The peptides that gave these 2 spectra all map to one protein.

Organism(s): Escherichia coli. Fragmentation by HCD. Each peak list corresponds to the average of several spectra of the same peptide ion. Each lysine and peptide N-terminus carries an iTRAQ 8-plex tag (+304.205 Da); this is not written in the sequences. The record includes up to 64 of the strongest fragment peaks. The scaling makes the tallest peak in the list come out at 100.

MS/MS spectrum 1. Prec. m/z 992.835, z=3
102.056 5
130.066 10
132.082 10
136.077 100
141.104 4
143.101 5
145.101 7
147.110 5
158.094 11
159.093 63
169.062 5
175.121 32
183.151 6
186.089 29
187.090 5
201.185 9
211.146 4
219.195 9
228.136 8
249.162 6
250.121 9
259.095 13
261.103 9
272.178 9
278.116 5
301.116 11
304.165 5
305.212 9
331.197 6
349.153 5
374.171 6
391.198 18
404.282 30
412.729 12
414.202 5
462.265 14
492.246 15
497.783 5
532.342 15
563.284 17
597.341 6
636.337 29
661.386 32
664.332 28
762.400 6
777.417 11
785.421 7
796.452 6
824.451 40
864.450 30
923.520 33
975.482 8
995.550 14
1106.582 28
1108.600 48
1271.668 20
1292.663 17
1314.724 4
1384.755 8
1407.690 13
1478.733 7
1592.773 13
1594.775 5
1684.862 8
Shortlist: {"VQEYVANYINADWIESLTATSER": 0.99}
Peaks accounted for: 102.056 (imm(E)), 136.077 (imm(Y)), 158.094 (y1-NH3), 159.093 (imm(W)), 175.121 (y1), 186.089 (int. AN), 187.090 (int. AN 13C), 228.136 (int. IN), 250.121 (int. NY-CO), 278.116 (int. NY), 301.116 (int. NAD), 304.165 (y2), 305.212 (cleaved tag), 349.153 (int. ANY), 374.171 (y3-NH3), 391.198 (y3), 404.282 (b1), 414.202 (int. INAD), 492.246 (y4), 532.342 (b2), 563.284 (y5), 661.386 (b3), 664.332 (y6), 777.417 (y7), 796.452 (a4), 824.451 (b4), 864.450 (y8), 923.520 (b5), 975.482 (y9-H2O), 1106.582 (y10), 1108.600 (b7), 1271.668 (b8), 1292.663 (y11), 1384.755 (b9), 1407.690 (y12), 1478.733 (y13), 1592.773 (y14), 1684.862 (b12)

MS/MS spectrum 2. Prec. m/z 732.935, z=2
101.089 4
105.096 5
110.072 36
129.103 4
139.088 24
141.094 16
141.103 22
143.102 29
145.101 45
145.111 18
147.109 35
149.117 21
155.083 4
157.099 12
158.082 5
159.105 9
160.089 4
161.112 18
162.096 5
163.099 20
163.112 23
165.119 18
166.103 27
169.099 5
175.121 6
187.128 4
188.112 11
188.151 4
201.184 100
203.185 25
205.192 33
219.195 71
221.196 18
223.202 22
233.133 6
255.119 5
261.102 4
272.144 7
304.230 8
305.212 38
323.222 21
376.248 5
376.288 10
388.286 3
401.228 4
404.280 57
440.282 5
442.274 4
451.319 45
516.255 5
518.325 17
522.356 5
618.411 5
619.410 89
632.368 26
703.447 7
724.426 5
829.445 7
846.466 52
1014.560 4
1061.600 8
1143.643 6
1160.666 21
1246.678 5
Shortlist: {"VNNVDPAK": 0.99}
Peaks accounted for: 305.212 (cleaved tag), 376.288 (a1), 404.280 (b1), 451.319 (y1), 518.325 (b2), 522.356 (y2), 619.410 (y3), 632.368 (b3), 724.426 (parent-NH3++), 829.445 (b5-NH3), 846.466 (b5), 1014.560 (b7), 1061.600 (y7)

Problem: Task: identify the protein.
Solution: Phosphate acetyltransferase (pta, P0A9M8).

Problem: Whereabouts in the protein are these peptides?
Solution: VNNVDPAK (201-208), VQEYVANYINADWIESLTATSER (361-383).

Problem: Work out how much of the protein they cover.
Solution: The peptides include 31 of the 714 residues of the protein (4%).